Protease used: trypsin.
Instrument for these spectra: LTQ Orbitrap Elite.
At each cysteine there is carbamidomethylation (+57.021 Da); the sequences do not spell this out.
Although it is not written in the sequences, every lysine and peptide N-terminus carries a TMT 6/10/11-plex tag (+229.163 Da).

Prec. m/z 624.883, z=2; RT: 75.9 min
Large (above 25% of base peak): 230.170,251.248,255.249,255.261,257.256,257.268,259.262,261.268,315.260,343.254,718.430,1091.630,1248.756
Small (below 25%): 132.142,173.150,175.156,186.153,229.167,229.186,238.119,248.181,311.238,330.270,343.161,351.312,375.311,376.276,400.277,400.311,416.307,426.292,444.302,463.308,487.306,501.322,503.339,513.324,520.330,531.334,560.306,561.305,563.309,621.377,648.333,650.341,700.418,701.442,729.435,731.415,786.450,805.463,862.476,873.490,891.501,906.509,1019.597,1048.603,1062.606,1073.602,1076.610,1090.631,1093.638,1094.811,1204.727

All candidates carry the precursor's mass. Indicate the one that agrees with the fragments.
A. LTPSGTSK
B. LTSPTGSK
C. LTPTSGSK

LTSPTGSK, listed as B. b and y ions with a match: 9 for A, 13 for B and 10 for C.

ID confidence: very strong
Identified fragments: intact tag = 230.170, a1 = 315.260, SPTG internal = 343.161, b1 = 343.254, y1 = 376.276, a2 = 416.307, b2-H2O = 426.292, b2 = 444.302, y2 = 463.308, a3 = 503.339, b3-H2O = 513.324, y3 = 520.330, b3 = 531.334, y4 = 621.377, y5-H2O = 700.418, a5 = 701.442, y5 = 718.430, b5 = 729.435, b6 = 786.450, y6 = 805.463, b7 = 873.490, y7 = 906.509, p = 1248.756